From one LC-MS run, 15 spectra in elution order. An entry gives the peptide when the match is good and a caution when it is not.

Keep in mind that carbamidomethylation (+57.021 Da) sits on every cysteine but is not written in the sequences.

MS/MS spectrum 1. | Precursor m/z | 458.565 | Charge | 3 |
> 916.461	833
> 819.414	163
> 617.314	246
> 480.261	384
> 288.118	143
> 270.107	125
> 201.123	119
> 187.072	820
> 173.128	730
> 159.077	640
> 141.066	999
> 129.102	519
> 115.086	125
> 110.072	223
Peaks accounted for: 110.072 H immonium, 159.077 a2+, 173.128 int. TV-CO, 187.072 b2+, 201.123 int. TV, 270.107 int. DAT-H2O, 288.118 int. DAT, 480.261 y4+, 617.314 y5+, 819.414 y7+, 916.461 y8+
Rank 1: ADATVPTTHGTFR (fairly confident, 90%)

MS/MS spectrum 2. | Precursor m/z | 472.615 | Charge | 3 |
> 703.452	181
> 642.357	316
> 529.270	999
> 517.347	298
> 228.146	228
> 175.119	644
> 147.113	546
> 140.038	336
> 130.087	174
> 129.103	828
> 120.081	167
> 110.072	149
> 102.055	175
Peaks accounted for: 175.119 y1+, 517.347 y4+, 529.270 b5+, 642.357 b6+, 703.452 y6+
Rank 1: RISGDIASVTIKR (fairly confident, 90%)

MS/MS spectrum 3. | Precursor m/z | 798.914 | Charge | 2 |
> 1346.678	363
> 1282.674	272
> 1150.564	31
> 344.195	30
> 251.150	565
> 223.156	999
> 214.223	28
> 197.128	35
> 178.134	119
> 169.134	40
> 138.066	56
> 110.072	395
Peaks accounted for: 110.072 H immonium, 169.134 int. PV-CO, 197.128 int. PV, 223.156 a2+, 251.150 b2+, 344.195 int. PVF, 1150.564 y10+, 1282.674 y12-CH4SO+, 1346.678 y12+
Rank 1: HIPVFVSETM(+15.99)VGHK (tentative, 60%)

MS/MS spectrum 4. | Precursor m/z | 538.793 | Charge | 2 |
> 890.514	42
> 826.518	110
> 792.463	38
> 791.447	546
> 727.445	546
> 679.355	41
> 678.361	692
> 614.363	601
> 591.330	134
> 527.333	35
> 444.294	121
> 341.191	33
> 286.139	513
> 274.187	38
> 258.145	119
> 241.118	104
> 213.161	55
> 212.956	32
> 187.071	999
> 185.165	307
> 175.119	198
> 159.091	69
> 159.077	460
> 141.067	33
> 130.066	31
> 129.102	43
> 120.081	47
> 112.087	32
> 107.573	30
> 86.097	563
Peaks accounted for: 86.097 L/I immonium, 112.087 R-NH3 immonium, 159.077 a2+, 175.119 y1+, 185.165 int. VI-CO, 187.071 b2+, 213.161 int. VI, 258.145 a3+, 274.187 y2+, 286.139 b3+, 444.294 y4+, 527.333 y5-CH4SO+, 591.330 y5+, 614.363 y6-CH4SO+, 678.361 y6+, 727.445 y7-CH4SO+, 791.447 y7+, 826.518 y8-CH4SO+, 890.514 y8+
Rank 1: DAVISM(+15.99)GIVR (confident, 99%)

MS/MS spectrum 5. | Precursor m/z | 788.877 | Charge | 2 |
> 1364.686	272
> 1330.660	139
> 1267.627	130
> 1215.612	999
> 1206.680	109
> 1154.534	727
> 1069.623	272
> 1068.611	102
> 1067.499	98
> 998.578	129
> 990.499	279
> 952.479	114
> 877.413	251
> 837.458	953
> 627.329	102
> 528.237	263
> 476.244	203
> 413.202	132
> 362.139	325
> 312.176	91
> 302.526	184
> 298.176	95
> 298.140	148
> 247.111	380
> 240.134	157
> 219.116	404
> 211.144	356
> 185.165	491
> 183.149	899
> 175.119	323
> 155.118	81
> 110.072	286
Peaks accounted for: 175.119 y1+, 219.116 a2+, 247.111 b2+, 298.140 b3-CH4SO+, 362.139 b3+, 476.244 y4+, 877.413 y8+, 990.499 y9+, 1215.612 y12+, 1330.660 y13+
Rank 1: M(+15.99)VDPGALNMGVTAER (fairly confident, 90%)
Further peaks fit a co-eluting peptide: VIPLSDDPIESVHR, charge 2, m/z 788.92; its peaks: 312.176 y2+, 837.458 y7+, 952.479 y8+, 1267.627 y11+, 1364.686 y12+

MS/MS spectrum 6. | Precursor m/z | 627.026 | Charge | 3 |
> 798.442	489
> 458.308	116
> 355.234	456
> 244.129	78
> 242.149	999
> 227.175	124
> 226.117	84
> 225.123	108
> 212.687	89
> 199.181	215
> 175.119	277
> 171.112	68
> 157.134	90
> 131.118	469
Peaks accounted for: 171.112 int. LG, 175.119 y1+, 199.181 int. LL-CO, 225.123 b2-NH3+, 226.117 int. PQ, 227.175 int. LL, 242.149 b2+, 244.129 int. DK, 355.234 b3+, 458.308 y4+, 798.442 y7+
Rank 1: LQLLLGAEDKPQDAVLR (fairly confident, 90%)

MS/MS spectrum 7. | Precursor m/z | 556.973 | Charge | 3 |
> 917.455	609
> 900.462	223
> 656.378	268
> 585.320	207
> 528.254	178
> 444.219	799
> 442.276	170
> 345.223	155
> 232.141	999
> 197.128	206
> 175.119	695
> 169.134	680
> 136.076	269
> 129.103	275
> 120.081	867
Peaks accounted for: 120.081 F immonium, 175.119 y1+, 232.141 y2+, 444.219 y4+, 528.254 b5+, 656.378 y6+, 900.462 b9+
Rank 1: AAHFTSTIALVLPDGR (fairly confident, 90%)

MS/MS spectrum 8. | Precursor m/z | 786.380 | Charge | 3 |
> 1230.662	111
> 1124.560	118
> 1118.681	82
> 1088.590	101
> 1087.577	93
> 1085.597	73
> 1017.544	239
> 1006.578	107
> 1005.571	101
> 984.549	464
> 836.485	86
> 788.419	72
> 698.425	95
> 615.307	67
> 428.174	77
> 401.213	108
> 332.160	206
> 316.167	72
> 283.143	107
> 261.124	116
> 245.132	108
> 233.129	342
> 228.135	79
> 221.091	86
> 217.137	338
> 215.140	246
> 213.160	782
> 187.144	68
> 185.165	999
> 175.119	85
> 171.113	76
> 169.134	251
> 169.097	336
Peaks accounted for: 169.097 b2+, 175.119 y1+, 332.160 b3+, 788.419 y7+, 984.549 y9+, 1085.597 y10+
Rank 1: APYFDGMTM(+15.99)ELTPVKDIEGAR (tentative, 50%); APYFDGM(+15.99)TMELTPVKDIEGAR (tentative, 40%)
The site of the modification is ambiguous.

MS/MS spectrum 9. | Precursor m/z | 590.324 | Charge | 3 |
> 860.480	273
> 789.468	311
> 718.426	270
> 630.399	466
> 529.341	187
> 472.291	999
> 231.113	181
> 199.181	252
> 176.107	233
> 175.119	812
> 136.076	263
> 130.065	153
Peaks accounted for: 175.119 y1+, 199.181 a2+, 472.291 y4+, 718.426 y6+, 789.468 y7+
Rank 1: LLEEDSPPVAFVPTVR (fairly confident, 90%)

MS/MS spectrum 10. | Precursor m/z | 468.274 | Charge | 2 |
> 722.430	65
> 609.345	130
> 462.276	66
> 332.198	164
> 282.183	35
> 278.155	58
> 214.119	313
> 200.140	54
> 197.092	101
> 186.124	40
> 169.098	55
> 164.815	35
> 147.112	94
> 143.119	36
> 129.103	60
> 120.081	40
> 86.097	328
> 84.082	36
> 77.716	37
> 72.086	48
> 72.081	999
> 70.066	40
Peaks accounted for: 72.081 V immonium, 84.082 K-NH3 immonium, 86.097 L/I immonium, 120.081 F immonium, 129.103 y1-H2O+, 147.112 y1+, 186.124 a2+, 197.092 b2-NH3+, 214.119 b2+, 278.155 y2+, 332.198 int. IFA, 462.276 y4+, 609.345 y5+, 722.430 y6+
Rank 1: VNIFALMK (confident, 99%)

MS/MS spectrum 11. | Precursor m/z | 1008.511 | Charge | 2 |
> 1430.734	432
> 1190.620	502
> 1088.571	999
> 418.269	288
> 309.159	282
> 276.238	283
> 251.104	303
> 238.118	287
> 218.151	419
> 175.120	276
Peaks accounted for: 218.151 y2+, 238.118 b3-H2O+, 309.159 b4-H2O+, 418.269 y4+, 1088.571 y10+, 1430.734 y13+
Rank 1: GPTACVLQTPEEMLATVAK (tentative, 60%)

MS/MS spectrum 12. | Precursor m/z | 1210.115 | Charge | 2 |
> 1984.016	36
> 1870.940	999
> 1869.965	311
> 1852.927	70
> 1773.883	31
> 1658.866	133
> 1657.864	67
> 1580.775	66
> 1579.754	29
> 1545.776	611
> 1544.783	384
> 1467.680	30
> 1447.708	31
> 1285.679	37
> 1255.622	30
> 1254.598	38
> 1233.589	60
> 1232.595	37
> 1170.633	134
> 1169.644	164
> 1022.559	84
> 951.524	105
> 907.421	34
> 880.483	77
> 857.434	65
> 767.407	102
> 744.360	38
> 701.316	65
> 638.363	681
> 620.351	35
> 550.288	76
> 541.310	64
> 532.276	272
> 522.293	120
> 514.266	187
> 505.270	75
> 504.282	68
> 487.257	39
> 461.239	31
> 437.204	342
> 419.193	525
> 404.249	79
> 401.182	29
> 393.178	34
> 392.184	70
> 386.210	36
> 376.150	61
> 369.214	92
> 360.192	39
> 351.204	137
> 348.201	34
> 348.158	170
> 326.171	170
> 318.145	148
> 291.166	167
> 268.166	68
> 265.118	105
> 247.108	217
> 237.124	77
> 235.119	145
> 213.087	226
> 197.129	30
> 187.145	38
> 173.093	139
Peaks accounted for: 173.093 b2+, 213.087 int. PD, 235.119 int. PH, 237.124 int. TY-CO, 247.108 int. TY-H2O, 265.118 int. TY, 291.166 y3+, 318.145 b3-H2O+, 326.171 int. LPD, 348.201 int. PHI, 376.150 int. PYD, 404.249 y4+, 419.193 b4-H2O+, 437.204 b4+, 522.293 a5+, 532.276 b5-H2O+, 541.310 y5+, 550.288 b5+, 620.351 y6-H2O+, 638.363 y6+, 701.316 int. PDLPYD, 744.360 b7-H2O+, 767.407 y7+, 857.434 b8-H2O+, 880.483 y8+, 951.524 y9+, 1022.559 y10+, 1169.644 y11+, 1232.595 b11-H2O+, 1447.708 y13+, 1544.783 y14+, 1545.776 y14+ isotope, 1657.864 y15+, 1658.866 y15+ isotope, 1852.927 y17-NH3+, 1869.965 y17+
Rank 1: ATYTLPDLPYDFAALEPHISGK (confident, 99%)

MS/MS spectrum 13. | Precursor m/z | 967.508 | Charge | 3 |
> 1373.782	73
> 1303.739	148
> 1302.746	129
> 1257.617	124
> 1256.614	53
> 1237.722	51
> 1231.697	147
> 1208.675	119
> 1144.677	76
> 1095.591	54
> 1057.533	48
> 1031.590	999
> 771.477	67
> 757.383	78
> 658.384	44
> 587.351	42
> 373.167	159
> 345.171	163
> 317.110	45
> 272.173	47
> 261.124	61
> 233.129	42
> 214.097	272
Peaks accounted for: 233.129 int. PY-CO, 261.124 int. PY, 317.110 int. SDN, 587.351 y5+, 658.384 y6+, 771.477 y7+, 1031.590 y9+, 1144.677 y10+, 1231.697 y11+, 1302.746 y12+, 1303.739 y12+ isotope, 1373.782 y13+
Rank 1: ELDGKDGVGQVSDNLAASLPYIAVVVDR (fairly confident, 90%)

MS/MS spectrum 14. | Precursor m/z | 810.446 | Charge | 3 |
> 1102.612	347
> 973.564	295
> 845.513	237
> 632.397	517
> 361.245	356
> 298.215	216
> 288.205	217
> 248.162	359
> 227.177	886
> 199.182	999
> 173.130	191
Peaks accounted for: 199.182 a2+, 227.177 b2+, 248.162 y2+, 298.215 b3+, 361.245 y3+, 632.397 y6+, 845.513 y8+, 973.564 y9+, 1102.612 y10+
Rank 1: LLAAADVTVDASSLEQNVTAVLTK (fairly confident, 90%)

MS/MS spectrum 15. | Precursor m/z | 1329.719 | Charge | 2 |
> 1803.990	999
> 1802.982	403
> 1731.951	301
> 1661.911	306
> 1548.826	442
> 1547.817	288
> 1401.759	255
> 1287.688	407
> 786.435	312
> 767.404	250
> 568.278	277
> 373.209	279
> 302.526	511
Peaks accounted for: 373.209 y3+, 568.278 b6-NH3+, 786.435 y7+, 1287.688 y12+, 1547.817 y14+, 1548.826 y14+ isotope, 1731.951 y16+, 1802.982 y17+
Rank 1: SALQNAASIAALFLTTEAVVADKPEK (tentative, 60%)

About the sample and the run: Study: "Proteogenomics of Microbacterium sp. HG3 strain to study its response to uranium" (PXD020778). The sample derives from Microbacterium sp. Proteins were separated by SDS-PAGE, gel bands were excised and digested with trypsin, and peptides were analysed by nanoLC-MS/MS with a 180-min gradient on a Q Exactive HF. Recorded for this sample: strain: HG3. Proteins were digested with trypsin. Spectrometer: Q Exactive HF.